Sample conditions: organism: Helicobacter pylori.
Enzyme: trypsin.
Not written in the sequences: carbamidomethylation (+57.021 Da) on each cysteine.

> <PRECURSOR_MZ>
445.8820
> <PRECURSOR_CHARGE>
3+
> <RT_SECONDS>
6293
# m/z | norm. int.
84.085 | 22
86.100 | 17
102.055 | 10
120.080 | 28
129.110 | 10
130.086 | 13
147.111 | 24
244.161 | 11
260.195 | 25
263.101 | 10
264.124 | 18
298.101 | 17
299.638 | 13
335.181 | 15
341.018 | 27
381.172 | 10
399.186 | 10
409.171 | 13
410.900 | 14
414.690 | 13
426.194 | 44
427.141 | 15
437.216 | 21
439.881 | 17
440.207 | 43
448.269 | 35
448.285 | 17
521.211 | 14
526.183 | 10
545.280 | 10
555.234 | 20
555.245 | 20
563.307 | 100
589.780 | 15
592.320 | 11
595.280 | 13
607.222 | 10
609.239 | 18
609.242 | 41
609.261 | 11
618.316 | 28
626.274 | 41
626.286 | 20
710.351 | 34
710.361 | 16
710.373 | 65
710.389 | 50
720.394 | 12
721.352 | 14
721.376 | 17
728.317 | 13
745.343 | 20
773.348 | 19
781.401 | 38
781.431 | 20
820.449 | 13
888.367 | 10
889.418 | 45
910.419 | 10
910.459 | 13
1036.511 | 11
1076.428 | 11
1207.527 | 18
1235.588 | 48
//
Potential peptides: {"KCHEAFDSTLK": "99%"}
Elemental formula: C57H90N16O19S
Monoisotopic mass: 1334.6289 Da
Precursor mass error: -3.5 ppm
Cleavages seen: 8 of 10
Measured neutral mass: 1334.624 Da
Residues the ladder does not order: C2-H3, S8-T9
Peak annotations: 147.111 -> y1; 260.195 -> y2; 448.269 -> y4; 563.307 -> y5; 710.373 -> y6; 781.401 -> y7; 910.459 -> y8; 1207.527 -> y10; 426.194 -> b3; 555.234 -> b4; 626.274 -> b5; 773.348 -> b6; 888.367 -> b7; 1076.428 -> b9; 595.280 -> b10^2+; 130.086 -> y1-NH3; 409.171 -> b3-NH3; 609.242 -> b5-NH3; 745.343 -> a6; 439.881 -> parent-H2O^3+; 440.207 -> parent-NH3^3+; 263.101 -> int. FD; 427.141 -> int. CHE; 102.055 -> immonium E; 120.080 -> immonium F